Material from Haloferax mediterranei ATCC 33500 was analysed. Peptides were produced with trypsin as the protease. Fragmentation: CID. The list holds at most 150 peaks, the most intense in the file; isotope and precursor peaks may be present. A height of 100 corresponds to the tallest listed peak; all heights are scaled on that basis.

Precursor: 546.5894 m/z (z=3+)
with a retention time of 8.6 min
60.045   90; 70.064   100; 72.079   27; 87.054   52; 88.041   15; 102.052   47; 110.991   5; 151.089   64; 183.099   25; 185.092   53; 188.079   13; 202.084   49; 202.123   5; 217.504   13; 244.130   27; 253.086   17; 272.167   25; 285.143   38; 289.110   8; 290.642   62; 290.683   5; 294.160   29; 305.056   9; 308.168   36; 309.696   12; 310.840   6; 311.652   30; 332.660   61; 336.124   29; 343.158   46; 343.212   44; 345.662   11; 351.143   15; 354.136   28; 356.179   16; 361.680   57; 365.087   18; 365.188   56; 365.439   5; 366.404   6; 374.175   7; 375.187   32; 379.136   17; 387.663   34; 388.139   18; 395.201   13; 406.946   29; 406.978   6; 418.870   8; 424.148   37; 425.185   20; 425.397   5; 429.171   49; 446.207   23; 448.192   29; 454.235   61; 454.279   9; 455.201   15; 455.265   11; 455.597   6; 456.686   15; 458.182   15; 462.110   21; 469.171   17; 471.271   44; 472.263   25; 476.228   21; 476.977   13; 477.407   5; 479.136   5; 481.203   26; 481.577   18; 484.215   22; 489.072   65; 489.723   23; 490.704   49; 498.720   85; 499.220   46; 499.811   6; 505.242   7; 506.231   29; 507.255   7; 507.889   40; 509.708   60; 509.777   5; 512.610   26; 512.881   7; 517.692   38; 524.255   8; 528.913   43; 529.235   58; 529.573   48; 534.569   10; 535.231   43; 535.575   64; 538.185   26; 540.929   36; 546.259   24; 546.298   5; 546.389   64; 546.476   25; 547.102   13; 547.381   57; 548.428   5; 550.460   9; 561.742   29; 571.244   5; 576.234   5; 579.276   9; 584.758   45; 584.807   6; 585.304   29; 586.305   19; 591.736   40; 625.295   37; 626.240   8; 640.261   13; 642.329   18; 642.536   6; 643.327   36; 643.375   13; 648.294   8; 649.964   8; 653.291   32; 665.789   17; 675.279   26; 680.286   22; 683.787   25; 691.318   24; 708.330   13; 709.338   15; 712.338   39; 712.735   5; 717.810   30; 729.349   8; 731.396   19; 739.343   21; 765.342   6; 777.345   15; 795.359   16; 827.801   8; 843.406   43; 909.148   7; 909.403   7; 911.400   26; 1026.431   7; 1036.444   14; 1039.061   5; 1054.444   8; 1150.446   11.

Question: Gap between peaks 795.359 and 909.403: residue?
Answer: Spacing 114.044 -> asparagine (N), residue mass 114.043.

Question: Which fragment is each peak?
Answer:
* 60.05 = imm S
* 70.06 = imm P
* 72.08 = imm V
* 87.05 = imm N
* 272.17 = y2
* 289.11 = int(SSN)
* 308.17 = b3
* 343.21 = y3
* 345.66 = b7-H2O^2
* 354.14 = int(HSE)
* 356.18 = y7-H2O^2
* 365.19 = y7^2
* 395.20 = b4
* 446.21 = b9-H2O^2
* 454.24 = y4-NH3
* 455.20 = b9^2
* 471.27 = y4
* 489.72 = b10-H2O^2
* 498.72 = b10^2
* 499.22 = b10^2 isotope
* 506.23 = b5-H2O
* 585.30 = y5
* 586.31 = y5 isotope
* 625.30 = y6-NH3
* 642.33 = y6
* 665.79 = y13^2
* 675.28 = b14-NH3^2
* 683.79 = b14^2
* 708.33 = b7
* 712.34 = y7-NH3
* 729.35 = y7
* 777.35 = b8-H2O
* 795.36 = b8
* 843.41 = y8
* 909.40 = b9
* 1036.44 = b11-NH3

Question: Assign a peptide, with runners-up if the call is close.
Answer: {"VAHSEPSSNSGNQAPR": "strong, 90%"}

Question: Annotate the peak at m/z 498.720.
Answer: For m/z 498.720, the assignment is b10^2: the first 10 residues (VAHSEPSSNS), charge 2+.

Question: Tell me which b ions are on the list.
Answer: b3, b4, b7, b8, b9, b10 and b14.

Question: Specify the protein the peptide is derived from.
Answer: Phosphonate ABC transporter, periplasmic phosphonate-binding protein (phnD1, I3R6I7), residues 228 to 243; the same sequence is also encoded elsewhere (other genes: 1).